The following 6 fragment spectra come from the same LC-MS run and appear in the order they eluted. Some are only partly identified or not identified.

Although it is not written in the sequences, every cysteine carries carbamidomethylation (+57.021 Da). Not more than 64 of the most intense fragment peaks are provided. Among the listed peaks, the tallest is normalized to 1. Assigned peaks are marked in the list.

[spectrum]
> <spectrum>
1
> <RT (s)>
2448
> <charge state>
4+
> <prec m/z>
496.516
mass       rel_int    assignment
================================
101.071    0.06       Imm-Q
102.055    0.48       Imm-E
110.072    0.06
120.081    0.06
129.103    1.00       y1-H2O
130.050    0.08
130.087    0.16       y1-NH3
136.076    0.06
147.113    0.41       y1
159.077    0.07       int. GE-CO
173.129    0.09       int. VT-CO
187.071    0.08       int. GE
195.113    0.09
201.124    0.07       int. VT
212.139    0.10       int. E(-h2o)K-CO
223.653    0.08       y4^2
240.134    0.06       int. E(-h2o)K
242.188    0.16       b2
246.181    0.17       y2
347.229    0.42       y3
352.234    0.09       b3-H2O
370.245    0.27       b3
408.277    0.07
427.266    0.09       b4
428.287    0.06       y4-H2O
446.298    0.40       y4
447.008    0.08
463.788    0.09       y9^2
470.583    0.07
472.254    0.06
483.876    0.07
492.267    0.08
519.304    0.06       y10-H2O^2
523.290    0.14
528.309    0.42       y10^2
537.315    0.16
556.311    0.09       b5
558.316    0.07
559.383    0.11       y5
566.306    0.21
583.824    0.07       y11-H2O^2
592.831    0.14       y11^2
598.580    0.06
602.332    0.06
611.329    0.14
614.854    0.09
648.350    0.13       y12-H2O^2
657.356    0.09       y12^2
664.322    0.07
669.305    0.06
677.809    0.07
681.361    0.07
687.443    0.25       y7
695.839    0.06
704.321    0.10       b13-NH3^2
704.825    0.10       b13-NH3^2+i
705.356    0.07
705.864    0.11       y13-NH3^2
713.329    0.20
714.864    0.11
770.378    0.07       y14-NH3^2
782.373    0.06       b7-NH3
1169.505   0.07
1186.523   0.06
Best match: KLQGENEEEE(-h2o)KGAIVTVK
P(correct): 65%
Alternative assignments: KLQGENEE(-h2o)EEKGAIVTVK [15%]; KLQGENEEE(-h2o)EKGAIVTVK [10%]
The peaks do not settle the modification site.

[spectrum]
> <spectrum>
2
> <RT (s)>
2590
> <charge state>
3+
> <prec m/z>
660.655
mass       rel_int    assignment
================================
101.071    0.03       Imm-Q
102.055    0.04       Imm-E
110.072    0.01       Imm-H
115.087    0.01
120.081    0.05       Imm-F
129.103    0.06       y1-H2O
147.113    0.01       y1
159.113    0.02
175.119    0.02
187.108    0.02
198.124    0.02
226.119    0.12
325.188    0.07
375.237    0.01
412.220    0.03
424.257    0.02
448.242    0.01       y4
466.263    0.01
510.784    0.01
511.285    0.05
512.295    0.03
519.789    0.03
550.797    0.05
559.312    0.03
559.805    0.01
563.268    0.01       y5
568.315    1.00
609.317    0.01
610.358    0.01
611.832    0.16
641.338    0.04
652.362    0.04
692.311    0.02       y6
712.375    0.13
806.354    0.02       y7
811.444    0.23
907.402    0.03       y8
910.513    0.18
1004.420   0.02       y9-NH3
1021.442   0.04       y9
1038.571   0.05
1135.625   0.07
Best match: KHFLAQSFNTNEDTAEK
P(correct): 90%
Modifications: none; Formula: C86H130N24O30

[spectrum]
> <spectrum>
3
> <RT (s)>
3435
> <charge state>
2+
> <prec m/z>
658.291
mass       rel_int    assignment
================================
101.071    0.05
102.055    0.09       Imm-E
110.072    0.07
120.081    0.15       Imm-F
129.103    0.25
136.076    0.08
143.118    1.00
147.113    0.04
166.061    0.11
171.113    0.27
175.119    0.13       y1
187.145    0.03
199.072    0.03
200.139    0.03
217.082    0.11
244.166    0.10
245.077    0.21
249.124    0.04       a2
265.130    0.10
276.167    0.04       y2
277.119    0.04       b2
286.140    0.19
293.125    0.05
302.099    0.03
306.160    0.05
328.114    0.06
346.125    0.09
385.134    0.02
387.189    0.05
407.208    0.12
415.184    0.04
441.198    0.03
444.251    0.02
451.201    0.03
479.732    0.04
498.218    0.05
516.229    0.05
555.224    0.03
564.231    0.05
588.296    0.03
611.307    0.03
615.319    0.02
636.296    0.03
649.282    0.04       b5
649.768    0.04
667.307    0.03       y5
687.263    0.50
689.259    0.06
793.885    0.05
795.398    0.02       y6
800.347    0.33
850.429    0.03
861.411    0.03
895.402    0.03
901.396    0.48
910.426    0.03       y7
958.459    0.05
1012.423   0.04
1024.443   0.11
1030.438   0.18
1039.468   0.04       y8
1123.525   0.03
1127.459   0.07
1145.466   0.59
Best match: FEEDKDFETR
P(correct): 70%

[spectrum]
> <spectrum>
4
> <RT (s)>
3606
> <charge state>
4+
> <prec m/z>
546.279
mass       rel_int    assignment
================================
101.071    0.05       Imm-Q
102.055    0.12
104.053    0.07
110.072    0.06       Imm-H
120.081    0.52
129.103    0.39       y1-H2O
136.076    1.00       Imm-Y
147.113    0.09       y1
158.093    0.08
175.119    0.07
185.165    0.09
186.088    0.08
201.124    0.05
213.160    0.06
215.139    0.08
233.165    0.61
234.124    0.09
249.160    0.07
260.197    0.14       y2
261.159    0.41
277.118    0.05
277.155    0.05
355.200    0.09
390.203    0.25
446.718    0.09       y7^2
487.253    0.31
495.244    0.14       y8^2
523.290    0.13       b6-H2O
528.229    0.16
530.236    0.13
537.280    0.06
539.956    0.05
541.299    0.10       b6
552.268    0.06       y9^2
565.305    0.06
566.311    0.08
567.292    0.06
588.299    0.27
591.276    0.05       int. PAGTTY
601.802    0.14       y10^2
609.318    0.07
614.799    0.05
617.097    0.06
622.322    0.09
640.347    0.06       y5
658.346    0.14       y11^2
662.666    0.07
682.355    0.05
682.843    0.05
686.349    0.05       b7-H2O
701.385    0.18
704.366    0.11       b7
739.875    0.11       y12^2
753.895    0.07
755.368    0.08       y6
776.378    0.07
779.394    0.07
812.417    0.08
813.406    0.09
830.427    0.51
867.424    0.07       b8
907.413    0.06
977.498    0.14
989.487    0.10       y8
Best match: IPAGTTYYLVNPHDHQN(deam)LK
P(correct): 75%
Alternative assignments: IPAGTTYYLVNPHDHQ(deam)NLK [20%]
The peaks do not settle the modification site.

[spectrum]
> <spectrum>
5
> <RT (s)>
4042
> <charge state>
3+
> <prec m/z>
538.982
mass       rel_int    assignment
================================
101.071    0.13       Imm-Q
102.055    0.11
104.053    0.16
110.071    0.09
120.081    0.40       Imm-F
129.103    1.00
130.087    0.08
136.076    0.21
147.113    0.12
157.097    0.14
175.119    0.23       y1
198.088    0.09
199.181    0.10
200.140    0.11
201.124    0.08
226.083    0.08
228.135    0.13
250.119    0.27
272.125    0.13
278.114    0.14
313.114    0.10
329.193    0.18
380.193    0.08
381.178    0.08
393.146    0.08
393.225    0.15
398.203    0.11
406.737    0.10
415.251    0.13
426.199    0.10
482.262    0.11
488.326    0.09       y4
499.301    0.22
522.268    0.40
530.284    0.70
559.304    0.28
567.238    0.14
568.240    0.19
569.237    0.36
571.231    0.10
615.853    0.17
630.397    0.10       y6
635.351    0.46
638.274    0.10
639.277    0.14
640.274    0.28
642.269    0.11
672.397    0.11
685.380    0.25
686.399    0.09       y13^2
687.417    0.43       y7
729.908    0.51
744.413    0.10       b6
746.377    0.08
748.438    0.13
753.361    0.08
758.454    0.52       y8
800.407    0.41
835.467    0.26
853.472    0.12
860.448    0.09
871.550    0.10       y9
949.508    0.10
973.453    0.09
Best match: KN(deam)KPQFLAGAASLLR
P(correct): 75%
Alternative assignments: KNKPQ(deam)FLAGAASLLR [20%]
The peaks do not settle the modification site.

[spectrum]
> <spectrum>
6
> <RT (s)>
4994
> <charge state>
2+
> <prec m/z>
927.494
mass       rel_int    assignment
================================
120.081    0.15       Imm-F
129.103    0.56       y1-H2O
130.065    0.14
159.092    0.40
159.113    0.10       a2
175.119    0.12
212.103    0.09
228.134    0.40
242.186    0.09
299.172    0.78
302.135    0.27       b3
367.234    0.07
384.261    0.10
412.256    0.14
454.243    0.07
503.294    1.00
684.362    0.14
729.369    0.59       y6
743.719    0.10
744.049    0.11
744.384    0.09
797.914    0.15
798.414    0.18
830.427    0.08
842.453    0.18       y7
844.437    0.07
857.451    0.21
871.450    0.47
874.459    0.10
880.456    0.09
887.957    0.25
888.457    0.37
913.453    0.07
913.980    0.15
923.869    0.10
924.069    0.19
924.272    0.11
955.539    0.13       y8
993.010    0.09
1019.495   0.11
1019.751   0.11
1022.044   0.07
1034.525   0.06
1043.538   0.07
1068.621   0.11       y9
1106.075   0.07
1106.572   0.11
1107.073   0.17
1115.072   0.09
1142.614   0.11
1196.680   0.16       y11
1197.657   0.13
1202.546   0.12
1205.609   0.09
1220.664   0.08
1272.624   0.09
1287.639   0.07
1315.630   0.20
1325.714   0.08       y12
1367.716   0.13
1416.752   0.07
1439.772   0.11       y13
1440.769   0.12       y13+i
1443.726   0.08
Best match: SVDINEGALLLPHFNSK
P(correct): 99%
Modifications: none; Formula: C83H132N22O26

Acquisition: Recorded for this sample: material: tempeh; extract: SDS lysate, S-Trap tryptic peptides. The proteins had been digested by trypsin. Fragment spectra were generated by HCD and measured on Orbitrap Exploris 480.